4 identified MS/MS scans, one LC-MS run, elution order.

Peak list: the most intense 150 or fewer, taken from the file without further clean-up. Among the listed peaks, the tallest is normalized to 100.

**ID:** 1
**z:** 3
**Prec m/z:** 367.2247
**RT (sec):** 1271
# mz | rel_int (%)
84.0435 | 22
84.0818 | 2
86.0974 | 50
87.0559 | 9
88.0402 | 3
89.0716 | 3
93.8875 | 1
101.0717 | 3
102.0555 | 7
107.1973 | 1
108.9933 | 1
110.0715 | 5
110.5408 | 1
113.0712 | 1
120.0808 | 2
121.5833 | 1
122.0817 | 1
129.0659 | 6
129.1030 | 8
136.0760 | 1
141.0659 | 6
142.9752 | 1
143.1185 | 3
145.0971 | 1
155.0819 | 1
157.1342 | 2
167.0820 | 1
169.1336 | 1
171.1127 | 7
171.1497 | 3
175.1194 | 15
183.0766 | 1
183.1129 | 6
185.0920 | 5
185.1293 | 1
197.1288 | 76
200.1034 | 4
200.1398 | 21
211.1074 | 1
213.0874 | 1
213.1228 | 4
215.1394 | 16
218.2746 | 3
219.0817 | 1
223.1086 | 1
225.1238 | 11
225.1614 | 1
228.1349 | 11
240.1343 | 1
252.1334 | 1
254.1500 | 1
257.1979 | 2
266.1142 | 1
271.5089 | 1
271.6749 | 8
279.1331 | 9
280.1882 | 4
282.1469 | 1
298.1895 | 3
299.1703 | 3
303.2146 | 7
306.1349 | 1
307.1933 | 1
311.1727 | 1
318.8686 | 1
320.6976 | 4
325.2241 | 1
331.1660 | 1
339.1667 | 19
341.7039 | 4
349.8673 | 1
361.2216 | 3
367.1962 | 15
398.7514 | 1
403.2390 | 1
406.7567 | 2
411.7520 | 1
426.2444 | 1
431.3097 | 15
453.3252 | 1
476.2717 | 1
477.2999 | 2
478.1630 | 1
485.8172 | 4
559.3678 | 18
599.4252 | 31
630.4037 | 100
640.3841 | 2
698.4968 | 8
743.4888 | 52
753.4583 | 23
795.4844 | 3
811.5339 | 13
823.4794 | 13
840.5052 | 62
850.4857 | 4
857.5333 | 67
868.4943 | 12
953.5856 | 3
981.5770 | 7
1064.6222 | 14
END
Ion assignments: 175.1194: y1+ +R, 303.2146: y2+ +K, 431.3097: y3+ +K, 559.3678: y4+ +Q, 280.1882: y4++, 630.4037: y5+ +A, 743.4888: y6+ +L, 857.5333: y7+ +N, 485.8172: y8++ +L, 271.6749: y4-NH3++, 307.1933: y5-NH3++, 840.5052: y7-NH3+, 953.5856: y8-NH3+, 477.2999: y8-NH3++, 225.1238: b2-H2O+, 339.1667: b3-H2O+, 102.0555: a1+, 215.1394: a2+, 361.2216: prec-H2O+++, 157.1342: internal LA-CO, 185.1293: internal LA, 200.1034: internal AQ, 200.1398: internal LN-CO, 228.1349: internal LN, 257.1979: internal KK, 299.1703: internal NLA, 84.0435: imm. E-H2O, 84.0818: imm. K-NH3, 86.0974: imm. L/I, 87.0559: imm. N, 101.0717: imm. Q
Peptide: ELNLAQKKR (0.99)
Taxon: Homo sapiens
Order not shown by the fragments: none

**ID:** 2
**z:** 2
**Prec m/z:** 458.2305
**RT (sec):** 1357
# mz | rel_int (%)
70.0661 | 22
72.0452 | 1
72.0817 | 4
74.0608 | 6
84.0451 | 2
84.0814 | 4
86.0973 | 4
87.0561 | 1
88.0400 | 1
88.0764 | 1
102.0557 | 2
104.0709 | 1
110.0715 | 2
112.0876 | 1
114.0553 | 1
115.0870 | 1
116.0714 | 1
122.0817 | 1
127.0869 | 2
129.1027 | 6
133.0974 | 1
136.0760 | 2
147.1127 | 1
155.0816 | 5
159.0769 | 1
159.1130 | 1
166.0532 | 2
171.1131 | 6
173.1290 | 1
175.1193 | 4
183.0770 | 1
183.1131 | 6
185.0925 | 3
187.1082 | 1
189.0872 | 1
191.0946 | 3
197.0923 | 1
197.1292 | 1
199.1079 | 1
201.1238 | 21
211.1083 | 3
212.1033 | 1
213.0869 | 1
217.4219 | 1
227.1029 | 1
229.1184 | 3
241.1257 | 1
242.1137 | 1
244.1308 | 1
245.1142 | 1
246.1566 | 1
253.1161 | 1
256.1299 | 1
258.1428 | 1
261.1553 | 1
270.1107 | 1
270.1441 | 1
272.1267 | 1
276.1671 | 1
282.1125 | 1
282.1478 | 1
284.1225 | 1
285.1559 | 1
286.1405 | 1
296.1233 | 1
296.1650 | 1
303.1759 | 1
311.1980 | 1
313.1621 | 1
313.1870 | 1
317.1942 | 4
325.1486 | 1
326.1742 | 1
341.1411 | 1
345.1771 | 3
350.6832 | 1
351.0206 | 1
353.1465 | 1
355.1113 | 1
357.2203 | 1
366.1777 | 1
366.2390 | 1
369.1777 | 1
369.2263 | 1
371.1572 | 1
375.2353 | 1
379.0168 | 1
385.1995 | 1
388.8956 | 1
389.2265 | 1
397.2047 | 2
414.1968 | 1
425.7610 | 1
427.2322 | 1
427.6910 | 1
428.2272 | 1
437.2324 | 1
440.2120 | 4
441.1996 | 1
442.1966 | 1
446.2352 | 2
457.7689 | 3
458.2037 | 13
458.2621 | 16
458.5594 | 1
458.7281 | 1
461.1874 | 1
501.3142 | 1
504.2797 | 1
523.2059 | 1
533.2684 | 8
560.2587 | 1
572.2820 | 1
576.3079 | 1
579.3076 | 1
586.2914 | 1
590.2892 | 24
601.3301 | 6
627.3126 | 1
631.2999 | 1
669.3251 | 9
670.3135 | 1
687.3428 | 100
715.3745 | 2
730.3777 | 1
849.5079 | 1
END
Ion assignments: 175.1193: y1+ +R, 246.1566: y2+ +A, 317.1942: y3+ +A, 446.2352: y4+ +E, 533.2684: y5+ +S, 590.2892: y6+ +G, 687.3428: y7+ +P, 229.1184: b2+ +EV, 326.1742: b3+ +P, 428.2272: y4-H2O+, 572.2820: y6-H2O+, 385.1995: y8-NH3++, 211.1083: b2-H2O+, 102.0557: a1+, 201.1238: a2+, 127.0869: internal PG-CO, 155.0816: internal PG, 197.1292: internal VP, 242.1137: internal PGS, 272.1267: internal EAA, 371.1572: internal PGSE, 442.1966: internal PGSEA, 70.0661: imm. P, 72.0817: imm. V, 84.0451: imm. E-H2O, 112.0876: imm. R-NH3
Peptide: EVPGSEAAR (0.99)
Taxon: Homo sapiens
Order not shown by the fragments: E1-V2

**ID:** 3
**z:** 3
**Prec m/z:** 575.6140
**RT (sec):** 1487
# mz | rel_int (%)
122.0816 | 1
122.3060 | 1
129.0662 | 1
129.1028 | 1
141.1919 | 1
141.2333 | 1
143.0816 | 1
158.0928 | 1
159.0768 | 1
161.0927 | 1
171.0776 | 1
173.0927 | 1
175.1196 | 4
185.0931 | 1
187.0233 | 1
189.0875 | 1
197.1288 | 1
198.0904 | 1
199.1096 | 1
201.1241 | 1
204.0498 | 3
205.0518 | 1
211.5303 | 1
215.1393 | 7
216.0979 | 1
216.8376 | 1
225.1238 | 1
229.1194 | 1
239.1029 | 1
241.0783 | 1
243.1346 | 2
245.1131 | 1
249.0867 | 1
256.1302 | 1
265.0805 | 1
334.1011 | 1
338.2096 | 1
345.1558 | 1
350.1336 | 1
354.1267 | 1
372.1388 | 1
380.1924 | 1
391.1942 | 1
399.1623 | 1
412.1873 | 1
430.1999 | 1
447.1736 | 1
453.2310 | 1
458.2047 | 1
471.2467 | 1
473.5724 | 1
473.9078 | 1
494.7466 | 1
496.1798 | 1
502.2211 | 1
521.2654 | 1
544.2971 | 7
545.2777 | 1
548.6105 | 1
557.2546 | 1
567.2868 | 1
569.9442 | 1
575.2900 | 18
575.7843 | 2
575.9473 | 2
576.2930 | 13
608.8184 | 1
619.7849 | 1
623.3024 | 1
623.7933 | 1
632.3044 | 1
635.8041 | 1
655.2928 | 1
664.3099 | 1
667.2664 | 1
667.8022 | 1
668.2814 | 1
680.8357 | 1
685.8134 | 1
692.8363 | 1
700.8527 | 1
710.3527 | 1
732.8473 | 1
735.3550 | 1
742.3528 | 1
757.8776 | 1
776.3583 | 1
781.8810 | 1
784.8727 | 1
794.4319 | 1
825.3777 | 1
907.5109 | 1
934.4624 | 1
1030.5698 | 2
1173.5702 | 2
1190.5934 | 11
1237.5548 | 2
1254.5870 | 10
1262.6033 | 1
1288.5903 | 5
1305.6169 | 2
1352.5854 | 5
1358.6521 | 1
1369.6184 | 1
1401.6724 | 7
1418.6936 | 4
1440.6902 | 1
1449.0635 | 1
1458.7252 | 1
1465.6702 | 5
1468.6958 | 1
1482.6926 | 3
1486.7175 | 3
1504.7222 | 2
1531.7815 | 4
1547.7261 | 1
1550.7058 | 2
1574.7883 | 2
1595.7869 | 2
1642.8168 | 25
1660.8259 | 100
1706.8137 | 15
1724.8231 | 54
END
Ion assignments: 175.1196: y1+ +R, 391.1942: y3+ +SE, 667.2664: y5+ +M(ox)E, 412.1873: y6++ +R, 1254.5870: y10+, 1369.6184: y11+ +D, 1482.6926: y12+ +I, 1595.7869: y13+ +I, 243.1346: b2+ +EI, 471.2467: b4+ +ID, 1550.7058: b13+, 158.0928: y1-NH3+, 502.2211: y4-H2O+, 380.1924: y6-CH4SO++, 1190.5934: y10-CH4SO+, 1237.5548: y10-NH3+, 1305.6169: y11-CH4SO+, 1352.5854: y11-NH3+, 1418.6936: y12-CH4SO+, 1465.6702: y12-NH3+, 732.8473: y12-H2O++, 1531.7815: y13-CH4SO+, 225.1238: b2-H2O+, 338.2096: b3-H2O+, 453.2310: b4-H2O+, 521.2654: b9-NH3++, 1486.7175: b13-CH4SO+, 215.1393: a2+, 569.9442: prec-NH3+++, 1724.8231: prec+
Peptide: EIIDSSTRRM(ox)ESER (0.90)
Taxon: Homo sapiens
Order not shown by the fragments: S5-R8, M10-E11, S12-E13

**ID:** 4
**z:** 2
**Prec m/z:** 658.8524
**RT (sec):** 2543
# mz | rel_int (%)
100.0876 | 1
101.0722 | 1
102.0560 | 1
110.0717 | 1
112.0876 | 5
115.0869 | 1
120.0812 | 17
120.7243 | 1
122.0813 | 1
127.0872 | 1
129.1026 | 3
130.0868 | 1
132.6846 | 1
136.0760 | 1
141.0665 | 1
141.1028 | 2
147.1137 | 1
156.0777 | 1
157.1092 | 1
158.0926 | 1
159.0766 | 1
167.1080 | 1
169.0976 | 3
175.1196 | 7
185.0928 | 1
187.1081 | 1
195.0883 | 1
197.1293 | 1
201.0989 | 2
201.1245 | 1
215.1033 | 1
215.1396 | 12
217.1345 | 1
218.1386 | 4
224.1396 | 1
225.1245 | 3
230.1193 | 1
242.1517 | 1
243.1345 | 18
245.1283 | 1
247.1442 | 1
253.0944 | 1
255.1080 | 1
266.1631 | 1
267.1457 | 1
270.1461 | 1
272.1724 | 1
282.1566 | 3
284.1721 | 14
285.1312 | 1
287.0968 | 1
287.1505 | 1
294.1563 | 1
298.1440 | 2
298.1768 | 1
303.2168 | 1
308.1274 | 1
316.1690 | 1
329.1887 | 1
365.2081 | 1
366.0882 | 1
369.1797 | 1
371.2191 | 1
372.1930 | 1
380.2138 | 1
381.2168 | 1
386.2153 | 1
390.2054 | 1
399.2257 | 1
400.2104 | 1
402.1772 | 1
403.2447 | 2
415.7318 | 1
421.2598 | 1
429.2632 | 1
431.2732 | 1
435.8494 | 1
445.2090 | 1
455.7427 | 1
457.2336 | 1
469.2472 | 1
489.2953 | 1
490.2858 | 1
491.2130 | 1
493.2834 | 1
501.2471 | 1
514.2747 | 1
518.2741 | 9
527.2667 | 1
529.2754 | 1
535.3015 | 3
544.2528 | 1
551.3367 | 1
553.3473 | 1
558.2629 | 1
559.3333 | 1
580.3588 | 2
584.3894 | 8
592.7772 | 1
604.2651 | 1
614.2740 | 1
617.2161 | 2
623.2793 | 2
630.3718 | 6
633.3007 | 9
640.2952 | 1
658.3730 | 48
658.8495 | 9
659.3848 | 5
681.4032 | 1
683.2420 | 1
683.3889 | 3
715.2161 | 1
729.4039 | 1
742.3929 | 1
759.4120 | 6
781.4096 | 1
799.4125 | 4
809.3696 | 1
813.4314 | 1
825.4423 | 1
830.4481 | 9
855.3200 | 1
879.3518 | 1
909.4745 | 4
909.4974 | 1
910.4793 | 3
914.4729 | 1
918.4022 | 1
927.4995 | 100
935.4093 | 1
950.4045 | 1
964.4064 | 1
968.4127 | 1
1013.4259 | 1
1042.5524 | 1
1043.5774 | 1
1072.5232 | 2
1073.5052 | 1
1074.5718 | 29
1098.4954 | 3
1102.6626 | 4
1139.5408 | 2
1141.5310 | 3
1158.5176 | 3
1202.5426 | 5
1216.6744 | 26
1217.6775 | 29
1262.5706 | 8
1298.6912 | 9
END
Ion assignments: 147.1137: y1+ +K, 431.2732: y3+ +RQ, 559.3333: y4+ +Q, 630.3718: y5+ +A, 759.4120: y6+ +E, 380.2138: y6++, 830.4481: y7+ +A, 415.7318: y7++, 927.4995: y8+ +P, 1074.5718: y9+ +F, 243.1345: b2+ +EL, 390.2054: b3+ +F, 1042.5524: b9+, 129.1026: y1-H2O+, 130.0868: y1-NH3+, 742.3929: y6-NH3+, 813.4314: y7-NH3+, 909.4974: y8-H2O+, 455.7427: y8-NH3++, 529.2754: y9-NH3++, 225.1245: b2-H2O+, 372.1930: b3-H2O+, 469.2472: b4-H2O+, 102.0560: a1+, 215.1396: a2+, 658.8495: prec++, 141.1028: internal PA-CO, 169.0976: internal PA, 217.1345: internal FP-CO, 245.1283: internal FP, 316.1690: internal FPA, 369.1797: internal PAEA, 445.2090: internal FPAE, 101.0722: imm. Q, 112.0876: imm. R-NH3, 120.0812: imm. F
Peptide: ELFPAEAQRQK (0.99)
Taxon: Homo sapiens
Order not shown by the fragments: E1-L2

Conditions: The sample was taken from Homo sapiens. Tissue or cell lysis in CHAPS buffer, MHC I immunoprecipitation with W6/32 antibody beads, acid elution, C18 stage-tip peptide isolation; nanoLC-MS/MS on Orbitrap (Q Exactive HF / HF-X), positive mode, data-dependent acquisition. The sample: extract: MHC class I immunoprecipitated peptides. These are peptides measured without any protease digest.